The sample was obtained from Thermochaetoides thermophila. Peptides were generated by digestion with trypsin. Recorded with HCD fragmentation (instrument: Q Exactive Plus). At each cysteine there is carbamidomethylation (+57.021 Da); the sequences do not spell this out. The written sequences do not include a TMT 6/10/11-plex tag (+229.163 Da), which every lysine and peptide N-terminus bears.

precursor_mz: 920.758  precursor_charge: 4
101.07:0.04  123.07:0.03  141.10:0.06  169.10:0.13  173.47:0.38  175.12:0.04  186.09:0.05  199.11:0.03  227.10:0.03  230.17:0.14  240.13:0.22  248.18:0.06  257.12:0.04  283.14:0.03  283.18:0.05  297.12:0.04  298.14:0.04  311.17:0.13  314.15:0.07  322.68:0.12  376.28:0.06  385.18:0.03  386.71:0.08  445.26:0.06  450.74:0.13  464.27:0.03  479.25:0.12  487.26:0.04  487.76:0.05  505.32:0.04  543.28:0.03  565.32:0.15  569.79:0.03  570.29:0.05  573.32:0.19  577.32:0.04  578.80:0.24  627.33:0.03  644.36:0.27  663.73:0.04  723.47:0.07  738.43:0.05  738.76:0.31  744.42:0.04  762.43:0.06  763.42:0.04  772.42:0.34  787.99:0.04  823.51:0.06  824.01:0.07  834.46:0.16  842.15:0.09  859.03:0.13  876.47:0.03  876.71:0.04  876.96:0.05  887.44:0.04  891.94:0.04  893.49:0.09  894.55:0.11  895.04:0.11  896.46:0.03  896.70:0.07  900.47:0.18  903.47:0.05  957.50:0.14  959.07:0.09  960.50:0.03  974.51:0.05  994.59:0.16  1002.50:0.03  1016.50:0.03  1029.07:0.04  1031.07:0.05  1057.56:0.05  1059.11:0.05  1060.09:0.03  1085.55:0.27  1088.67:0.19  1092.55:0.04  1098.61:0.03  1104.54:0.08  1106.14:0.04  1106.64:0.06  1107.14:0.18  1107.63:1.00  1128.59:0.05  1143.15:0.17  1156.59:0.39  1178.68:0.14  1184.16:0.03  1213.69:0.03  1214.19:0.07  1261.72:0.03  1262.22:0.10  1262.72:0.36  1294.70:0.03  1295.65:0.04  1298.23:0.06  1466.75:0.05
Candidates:
* SQQAQQGQAPAAAPQ[+0.9840]AEAAAEKPKEEK - 98%
Mods: deamidation on Q15 | Elemental formula: C147[13C]16H267N39[15N]4O52 | Share of listed intensity explained: 64% | Bonds covered: 23 of 26 | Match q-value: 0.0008 | From protein: Polyadenylate-binding protein (CTHT_0042990, G0SAP2) | Residues whose order the peaks leave open: S1-Q2, P23-E25
Peak assignments:
101.07 immonium Q
141.10 internal AP-28
169.10 internal AP
186.09 internal QG
199.11 internal PQ[+0.9840]-28
227.10 internal PQ[+0.9840]
230.17 whole tag
240.13 internal APA
257.12 internal QQ
298.14 internal APQ[+0.9840]
311.17 internal APAA
314.15 internal QQG
376.28 y1
385.18 internal AQQG
445.26 b2
505.32 y2
573.32 b3
627.33 b4-17
644.36 b4
723.47 y6^2+
738.76 y14^3+
744.42 a5
762.43 y15^3+
772.42 b5
787.99 y7^2+
823.51 y8^2+
824.01 y8^2+ isotope
842.15 y18^3+
859.03 y9^2+
894.55 y10^2+
900.47 b6
957.50 b7
959.07 y11^2+
994.59 y12^2+
1057.56 a8
1059.11 y13^2+
1085.55 b8
1088.67 y5
1107.63 y14^2+
1128.59 a9
1143.15 y15^2+
1156.59 b9
1178.68 y16^2+
1214.19 y17^2+
1262.72 y18^2+
1298.23 y19^2+
1466.75 b13